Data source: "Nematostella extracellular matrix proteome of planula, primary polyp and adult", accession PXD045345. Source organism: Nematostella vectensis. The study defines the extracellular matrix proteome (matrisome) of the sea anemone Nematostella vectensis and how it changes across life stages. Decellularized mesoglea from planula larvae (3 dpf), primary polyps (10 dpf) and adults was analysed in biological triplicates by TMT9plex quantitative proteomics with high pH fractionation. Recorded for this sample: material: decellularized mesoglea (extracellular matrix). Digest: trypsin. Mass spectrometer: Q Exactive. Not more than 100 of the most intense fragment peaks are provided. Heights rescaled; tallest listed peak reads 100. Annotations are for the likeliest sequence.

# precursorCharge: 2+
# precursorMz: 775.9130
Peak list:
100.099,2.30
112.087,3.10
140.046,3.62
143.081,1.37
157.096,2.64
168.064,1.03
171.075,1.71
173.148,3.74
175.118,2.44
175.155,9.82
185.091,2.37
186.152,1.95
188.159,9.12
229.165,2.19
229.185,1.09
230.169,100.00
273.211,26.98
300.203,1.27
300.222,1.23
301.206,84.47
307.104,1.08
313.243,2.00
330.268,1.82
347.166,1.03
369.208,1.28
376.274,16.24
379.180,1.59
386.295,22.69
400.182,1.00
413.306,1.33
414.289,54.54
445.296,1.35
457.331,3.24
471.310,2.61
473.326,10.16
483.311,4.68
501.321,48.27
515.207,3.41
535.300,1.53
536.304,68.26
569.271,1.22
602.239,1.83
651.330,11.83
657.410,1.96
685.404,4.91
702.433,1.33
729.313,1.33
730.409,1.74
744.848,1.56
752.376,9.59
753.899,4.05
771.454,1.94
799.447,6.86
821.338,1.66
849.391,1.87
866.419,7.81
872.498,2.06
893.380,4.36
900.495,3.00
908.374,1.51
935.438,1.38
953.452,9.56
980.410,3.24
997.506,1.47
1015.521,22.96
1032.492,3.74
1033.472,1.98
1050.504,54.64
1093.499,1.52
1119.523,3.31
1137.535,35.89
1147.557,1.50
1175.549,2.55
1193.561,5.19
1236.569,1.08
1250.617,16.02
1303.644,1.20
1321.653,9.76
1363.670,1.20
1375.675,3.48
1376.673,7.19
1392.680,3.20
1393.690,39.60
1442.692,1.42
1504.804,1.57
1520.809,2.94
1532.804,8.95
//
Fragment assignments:
157.096  SP-CO internal
185.091  SP internal
230.169  cleaved tag
273.211  a1
301.206  b1
376.274  y1
386.295  a2
400.182  PSNT internal
414.289  b2
473.326  a3
483.311  b3-H2O
501.321  b3
515.207  PSNTD internal
536.304  y2
569.271  y8++
651.330  y3
657.410  a5
685.404  b5
752.376  y4
771.454  a6
799.447  b6
849.391  y5-NH3
866.419  y5
872.498  a7
900.495  b7
935.438  y6-H2O
953.452  y6
997.506  b8-H2O
1015.521  b8
1032.492  y7-H2O
1033.472  y7-NH3
1050.504  y7
1119.523  y8-H2O
1137.535  y8
1147.557  a9
1175.549  b9
1250.617  y9
Interpretation: (+229.16)-AISPSNTDC(+57.02)K(+229.16) (prob. 0.99)
Formula: C59[13C]8H113N15[15N]2O22S
Theoretical neutral mass: 1549.8176 Da
Bonds covered: 9 of 9
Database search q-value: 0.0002
Protein match: MAM and LDL-receptor class A domain-containing protein (NEMVEDRAFT_v1g239043, A7RL31)
Protein positions: 2650-2659
Protein's organism: Nematostella vectensis
Measured neutral mass: 1549.811 Da
Stretches of unproven order: none